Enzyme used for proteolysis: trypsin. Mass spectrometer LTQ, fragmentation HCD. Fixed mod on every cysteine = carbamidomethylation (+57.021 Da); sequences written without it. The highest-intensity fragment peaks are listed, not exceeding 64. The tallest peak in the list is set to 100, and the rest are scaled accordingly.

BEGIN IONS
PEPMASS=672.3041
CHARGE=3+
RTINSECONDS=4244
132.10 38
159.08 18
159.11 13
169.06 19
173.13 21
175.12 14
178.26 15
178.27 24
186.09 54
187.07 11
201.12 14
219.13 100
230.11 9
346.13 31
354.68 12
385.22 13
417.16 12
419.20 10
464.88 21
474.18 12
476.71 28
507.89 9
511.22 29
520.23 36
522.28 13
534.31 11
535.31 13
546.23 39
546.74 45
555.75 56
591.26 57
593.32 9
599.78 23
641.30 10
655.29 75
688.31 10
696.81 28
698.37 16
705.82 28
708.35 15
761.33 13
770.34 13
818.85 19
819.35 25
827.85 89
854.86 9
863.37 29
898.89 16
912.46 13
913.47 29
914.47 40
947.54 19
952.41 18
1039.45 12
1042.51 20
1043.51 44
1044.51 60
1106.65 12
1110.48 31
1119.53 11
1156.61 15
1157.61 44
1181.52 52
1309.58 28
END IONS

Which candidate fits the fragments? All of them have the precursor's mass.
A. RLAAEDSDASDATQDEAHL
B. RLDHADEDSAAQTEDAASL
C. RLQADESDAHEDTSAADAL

B, which is RLDHADEDSAAQTEDAASL. Matched b and y ions by option: 1 for A, 23 for B and 1 for C.

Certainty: near certain, 99%
Explained peaks: 132.10 is y1+, 159.08 is int. SA, 187.07 is int. AD, 201.12 is y2-H2O+, 219.13 is y2+, 230.11 is int. QT, 346.13 is int. TED, 354.68 is b6++, 385.22 is b3+, 417.16 is int. TEDA, 419.20 is b7++, 474.18 is int. QTED, 476.71 is b8++, 511.22 is b9-H2O++, 520.23 is b9++, 522.28 is b4+, 546.74 is b10-H2O++, 555.75 is b10++, 591.26 is b11++, 593.32 is b5+, 655.29 is b12++, 688.31 is y7-H2O+, 696.81 is b13-H2O++, 705.82 is b13++, 708.35 is b6+, 761.33 is b14-H2O++, 770.34 is b14++, 818.85 is b15-H2O++, 819.35 is b15-NH3++, 827.85 is b15++, 854.86 is b16-NH3++, 863.37 is b16++, 898.89 is b17++, 952.41 is b8+, 1039.45 is b9+, 1110.48 is b10+, 1181.52 is b11+, 1309.58 is b12+